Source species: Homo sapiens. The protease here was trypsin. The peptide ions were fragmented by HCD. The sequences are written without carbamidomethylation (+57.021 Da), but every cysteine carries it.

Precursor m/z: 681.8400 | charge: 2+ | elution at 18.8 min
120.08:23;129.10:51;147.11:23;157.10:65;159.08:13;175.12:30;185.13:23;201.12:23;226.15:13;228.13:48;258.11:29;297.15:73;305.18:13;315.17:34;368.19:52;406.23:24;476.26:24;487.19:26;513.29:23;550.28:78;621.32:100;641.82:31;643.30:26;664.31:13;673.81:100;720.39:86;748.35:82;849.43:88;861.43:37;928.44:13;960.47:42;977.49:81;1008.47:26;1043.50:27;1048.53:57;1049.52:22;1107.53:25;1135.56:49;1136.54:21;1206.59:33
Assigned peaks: 147.11 = y1 +K, 305.18 = y3 +SA, 406.23 = y4 +T, 550.28 = y6 +GS, 621.32 = y7 +A, 720.39 = y8 +V, 849.43 = y9 +E, 977.49 = y10 +Q, 1048.53 = y11 +A, 1135.56 = y12 +S, 1206.59 = y13 +A, 157.10 = b1 +[+43.0058]-L, 228.13 = b2 +A, 315.17 = b3 +S, 643.30 = b6 +AQE, 201.12 = y2-NH3, 960.47 = y10-NH3, 297.15 = b3-H2O, 368.19 = b4-H2O, 129.10 = a1, 159.08 = int. AS, 258.11 = int. QE
Leading candidate: [+43.0058]-LASAQEVAGSTSAK - probable, 90%
Modified residues: carbamylation on the N-terminus; Theoretical neutral mass: 1361.6787 Da; Share of listed intensity explained: 66%; From protein: UPF0688 protein C1orf174 (C1orf174, Q8IYL3); Residues: 26-39; Species: Homo sapiens; Order not fixed by the main ion series: G9-S10, S12-A13